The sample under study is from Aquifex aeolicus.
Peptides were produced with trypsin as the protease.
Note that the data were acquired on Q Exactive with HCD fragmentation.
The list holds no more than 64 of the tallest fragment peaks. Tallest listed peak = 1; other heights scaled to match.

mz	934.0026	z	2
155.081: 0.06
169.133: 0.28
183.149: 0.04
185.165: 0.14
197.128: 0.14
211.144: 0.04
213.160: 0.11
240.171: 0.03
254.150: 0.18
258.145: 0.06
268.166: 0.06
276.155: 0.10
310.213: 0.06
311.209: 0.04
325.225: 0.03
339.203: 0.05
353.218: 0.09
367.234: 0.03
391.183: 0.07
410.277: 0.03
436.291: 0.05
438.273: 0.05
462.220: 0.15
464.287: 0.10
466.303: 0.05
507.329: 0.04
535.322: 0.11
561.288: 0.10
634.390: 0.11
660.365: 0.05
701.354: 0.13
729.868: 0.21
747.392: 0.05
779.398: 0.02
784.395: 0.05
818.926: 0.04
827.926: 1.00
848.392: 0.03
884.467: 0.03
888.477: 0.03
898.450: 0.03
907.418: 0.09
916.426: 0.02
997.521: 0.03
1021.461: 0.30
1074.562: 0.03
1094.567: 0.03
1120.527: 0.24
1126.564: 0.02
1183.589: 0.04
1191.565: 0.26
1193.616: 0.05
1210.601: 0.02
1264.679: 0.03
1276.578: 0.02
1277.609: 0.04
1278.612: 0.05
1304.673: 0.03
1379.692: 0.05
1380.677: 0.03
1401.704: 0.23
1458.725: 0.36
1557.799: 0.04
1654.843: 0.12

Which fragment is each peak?
internal-GP: 155.08
internal-PV-CO: 169.13
internal-IP-CO: 183.15
a2+: 185.17
internal-PV: 197.13
internal-IP: 211.14
b2+: 213.16
internal-PVG: 254.15
y2-H2O+: 258.15
internal-GPI: 268.17
y2+: 276.16
b3+: 310.21
internal-GPIA: 339.20
internal-IPVG: 367.23
y3+: 391.18
y4+: 462.22
internal-PVGPI: 464.29
b5+: 466.30
internal-PVGPIA: 535.32
y5+: 561.29
y13++: 701.35
y14++: 729.87
y7+: 747.39
y15++: 779.40
y16-H2O++: 818.93
y16++: 827.93
y17++: 884.47
y8+: 907.42
y9+: 1021.46
y10+: 1120.53
y11+: 1191.57
y13+: 1401.70
y14+: 1458.73
y15+: 1557.80
y16+: 1654.84

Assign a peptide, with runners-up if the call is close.
VIPVGPIAVNC(cam)SVVADEK
Confidence: 99%

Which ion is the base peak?
m/z 827.926 is y16++: the last 16 residues (PVGPIAVNCSVVADEK), charge 2+.

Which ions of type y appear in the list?
y2, y3, y4, y5, y7, y8, y9, y10, y11, y13, y14, y15, y16 and y17.